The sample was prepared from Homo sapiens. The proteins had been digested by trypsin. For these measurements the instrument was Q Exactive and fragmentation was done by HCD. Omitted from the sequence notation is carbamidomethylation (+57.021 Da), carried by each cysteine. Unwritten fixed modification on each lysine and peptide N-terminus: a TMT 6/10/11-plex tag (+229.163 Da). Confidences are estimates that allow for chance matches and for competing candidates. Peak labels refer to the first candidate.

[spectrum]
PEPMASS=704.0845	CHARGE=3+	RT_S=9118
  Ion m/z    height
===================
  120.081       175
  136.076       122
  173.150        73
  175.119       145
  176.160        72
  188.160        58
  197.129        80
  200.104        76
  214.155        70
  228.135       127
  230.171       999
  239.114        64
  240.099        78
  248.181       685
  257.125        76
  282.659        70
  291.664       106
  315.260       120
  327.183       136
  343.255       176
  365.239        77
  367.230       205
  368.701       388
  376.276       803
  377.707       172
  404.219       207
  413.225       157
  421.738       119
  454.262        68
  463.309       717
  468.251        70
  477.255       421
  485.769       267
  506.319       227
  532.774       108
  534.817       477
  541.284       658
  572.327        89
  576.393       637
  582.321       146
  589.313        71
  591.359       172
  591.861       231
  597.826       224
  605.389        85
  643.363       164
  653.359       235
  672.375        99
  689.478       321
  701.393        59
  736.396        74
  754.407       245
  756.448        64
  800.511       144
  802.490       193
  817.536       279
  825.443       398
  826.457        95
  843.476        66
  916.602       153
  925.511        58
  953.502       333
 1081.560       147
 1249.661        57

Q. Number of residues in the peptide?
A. Residues: 15.

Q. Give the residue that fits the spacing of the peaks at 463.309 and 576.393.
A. The step is 113.084; leucine or isoleucine (L/I) has residue mass 113.084 and matches it.

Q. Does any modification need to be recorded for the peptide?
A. No, nothing to report.

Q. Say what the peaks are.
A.
y1 +K	376.276
y2 +S	463.309
y3 +L	576.393
y4 +L	689.478
y5 +Q	817.536
y6 +V	916.602
b1 +H	367.230
b2 +S	454.262
b3 +Q	582.321
b3^2+	291.664
b4 +A	653.359
b4^2+	327.183
b5 +T	754.407
b5^2+	377.707
b6 +A	825.443
b6^2+	413.225
b7 +Q	953.502
b7^2+	477.255
b8 +Q	1081.560
b8^2+	541.284
b9^2+ +L	597.826
y5-17	800.511
y12-17^2+	756.448
b3-18^2+	282.659
b5-18	736.396
b5-18^2+	368.701
b6-18^2+	404.219
b7-18^2+	468.251
b8-17^2+	532.774
b9-17^2+	589.313
a7	925.511
int(QA)	200.104
int(VQ)	228.135
int(QQ)	257.125
tag ion	230.171

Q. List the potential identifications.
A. HSQATAQQLVQLLSK
Confidence in the match: 99%

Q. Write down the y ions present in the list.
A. y1, y2, y3, y4, y5 and y6.

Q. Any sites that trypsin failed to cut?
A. None present.